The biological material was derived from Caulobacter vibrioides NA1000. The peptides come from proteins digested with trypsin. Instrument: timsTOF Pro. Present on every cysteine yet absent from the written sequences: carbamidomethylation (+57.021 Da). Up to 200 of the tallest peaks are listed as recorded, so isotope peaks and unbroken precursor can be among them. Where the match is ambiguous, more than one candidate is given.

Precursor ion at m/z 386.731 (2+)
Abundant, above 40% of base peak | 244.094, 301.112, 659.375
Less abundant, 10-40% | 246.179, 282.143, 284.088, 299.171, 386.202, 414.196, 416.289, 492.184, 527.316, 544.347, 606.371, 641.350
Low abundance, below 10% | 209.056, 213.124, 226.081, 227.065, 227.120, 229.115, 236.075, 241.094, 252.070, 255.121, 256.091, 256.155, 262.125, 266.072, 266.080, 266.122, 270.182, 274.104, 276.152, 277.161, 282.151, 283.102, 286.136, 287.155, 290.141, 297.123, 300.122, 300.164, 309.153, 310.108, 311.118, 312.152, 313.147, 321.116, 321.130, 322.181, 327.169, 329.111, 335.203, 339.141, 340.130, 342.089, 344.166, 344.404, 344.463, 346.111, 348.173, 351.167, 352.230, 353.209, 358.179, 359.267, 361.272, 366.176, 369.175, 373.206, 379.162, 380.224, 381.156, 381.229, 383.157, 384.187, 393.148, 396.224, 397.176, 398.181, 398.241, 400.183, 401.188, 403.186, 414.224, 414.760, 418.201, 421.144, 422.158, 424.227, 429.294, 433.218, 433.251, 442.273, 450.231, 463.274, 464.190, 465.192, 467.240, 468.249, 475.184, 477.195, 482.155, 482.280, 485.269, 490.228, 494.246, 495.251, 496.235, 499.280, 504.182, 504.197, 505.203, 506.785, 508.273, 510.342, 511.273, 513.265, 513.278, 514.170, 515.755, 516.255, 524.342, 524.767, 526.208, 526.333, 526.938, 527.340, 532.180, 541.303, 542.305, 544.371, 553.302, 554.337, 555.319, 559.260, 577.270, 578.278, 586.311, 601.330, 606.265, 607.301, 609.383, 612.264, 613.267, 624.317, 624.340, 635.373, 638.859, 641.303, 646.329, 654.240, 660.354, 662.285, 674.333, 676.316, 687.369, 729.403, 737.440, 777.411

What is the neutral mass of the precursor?
It is 771.447 Da, since (m/z − 1.00728) × 2 gives that value.

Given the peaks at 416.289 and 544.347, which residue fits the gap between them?
For a gap of 128.058, the match is glutamine (Q), with residue mass 128.059.

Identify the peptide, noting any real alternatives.
IDQGIVK
Match probability: 0.99
Next best: none

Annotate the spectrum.
229.12 -> b2, 246.18 -> y2, 270.18 -> internal-GIV, 299.17 -> internal-QGI, 301.11 -> internal-DQG, 359.27 -> y3, 386.20 -> a4, 397.18 -> b4-NH3, 398.24 -> internal-QGIV, 414.20 -> b4, 416.29 -> y4, 527.32 -> y5-NH3, 544.35 -> y5, 641.35 -> y6-H2O, 659.38 -> y6

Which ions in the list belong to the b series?
b2 and b4.